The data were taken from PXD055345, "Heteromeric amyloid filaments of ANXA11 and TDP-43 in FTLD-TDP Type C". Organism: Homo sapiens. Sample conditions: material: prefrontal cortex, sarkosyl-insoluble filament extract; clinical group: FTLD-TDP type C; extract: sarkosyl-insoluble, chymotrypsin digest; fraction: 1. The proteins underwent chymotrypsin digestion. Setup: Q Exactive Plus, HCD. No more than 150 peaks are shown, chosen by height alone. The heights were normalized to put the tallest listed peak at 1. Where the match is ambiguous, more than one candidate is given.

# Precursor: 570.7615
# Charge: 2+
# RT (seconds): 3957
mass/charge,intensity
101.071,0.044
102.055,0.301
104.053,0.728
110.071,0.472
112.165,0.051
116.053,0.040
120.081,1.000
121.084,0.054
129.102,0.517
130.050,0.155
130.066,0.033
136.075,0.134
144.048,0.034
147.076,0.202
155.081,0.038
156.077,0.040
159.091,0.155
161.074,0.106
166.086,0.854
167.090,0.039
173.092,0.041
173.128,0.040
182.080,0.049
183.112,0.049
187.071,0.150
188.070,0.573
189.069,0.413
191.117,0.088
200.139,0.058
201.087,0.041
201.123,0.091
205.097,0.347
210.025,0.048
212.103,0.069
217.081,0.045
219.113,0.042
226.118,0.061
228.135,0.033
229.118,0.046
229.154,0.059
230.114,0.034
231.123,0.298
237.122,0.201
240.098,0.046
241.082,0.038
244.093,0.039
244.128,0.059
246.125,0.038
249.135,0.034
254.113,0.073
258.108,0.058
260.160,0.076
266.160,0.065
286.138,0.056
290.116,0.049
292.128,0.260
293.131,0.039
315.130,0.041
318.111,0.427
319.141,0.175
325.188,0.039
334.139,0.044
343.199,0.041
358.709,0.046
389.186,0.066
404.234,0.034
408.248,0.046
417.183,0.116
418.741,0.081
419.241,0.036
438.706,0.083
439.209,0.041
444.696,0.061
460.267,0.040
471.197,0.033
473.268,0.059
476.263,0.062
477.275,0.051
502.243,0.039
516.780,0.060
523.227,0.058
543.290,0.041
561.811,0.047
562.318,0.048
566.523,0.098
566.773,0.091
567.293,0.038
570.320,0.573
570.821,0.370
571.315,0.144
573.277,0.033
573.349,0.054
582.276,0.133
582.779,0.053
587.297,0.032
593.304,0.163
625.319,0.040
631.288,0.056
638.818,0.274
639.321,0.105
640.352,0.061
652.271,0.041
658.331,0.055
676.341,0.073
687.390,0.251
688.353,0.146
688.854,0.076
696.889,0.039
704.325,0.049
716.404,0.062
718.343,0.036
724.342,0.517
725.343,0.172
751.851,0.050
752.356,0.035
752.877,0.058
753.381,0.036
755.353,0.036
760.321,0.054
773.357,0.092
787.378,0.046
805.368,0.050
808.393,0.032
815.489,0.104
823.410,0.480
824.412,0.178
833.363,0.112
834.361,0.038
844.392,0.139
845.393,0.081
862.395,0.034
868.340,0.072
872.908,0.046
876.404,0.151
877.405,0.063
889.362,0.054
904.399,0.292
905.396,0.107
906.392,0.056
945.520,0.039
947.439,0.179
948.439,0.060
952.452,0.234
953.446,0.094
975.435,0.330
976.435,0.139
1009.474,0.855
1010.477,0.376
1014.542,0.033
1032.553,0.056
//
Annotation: 166.086: y1, 237.122: y2, 593.304: y5, 724.342: y6, 823.410: y7, 952.452: y8, 1009.474: y9, 189.069: b2, 318.111: b3, 417.183: b4, 704.325: b6, 833.363: b7, 904.399: b8, 975.435: b9, 219.113: y2-18, 161.074: a2, 290.116: a3, 389.186: a4, 805.368: a7, 876.404: a8, 947.439: a9, 173.092: internal-EA-28, 187.071: internal-GE, 201.087: internal-EA, 201.123: internal-EV-28, 229.118: internal-EV, 286.138: internal-GEV, 102.055: imm. E, 104.053: imm. M, 120.081: imm. F, 121.084: imm. F isotope, 167.090: y1 isotope, 725.343: y6 isotope, 824.412: y7 isotope, 834.361: b7 isotope, 877.405: a8 isotope, 905.396: b8 isotope, 948.439: a9 isotope, 976.435: b9 isotope, 1010.477: y9 isotope
Ranked matches:
#1 MGEVMREAAF (very strong)
Formula: C48H77N13O15S2; Theoretical neutral mass: 1139.5104 Da; Cleavages seen: 9 of 9; Taxon: Homo sapiens; Measured neutral mass: 1139.508 Da; Order not shown by the fragments: none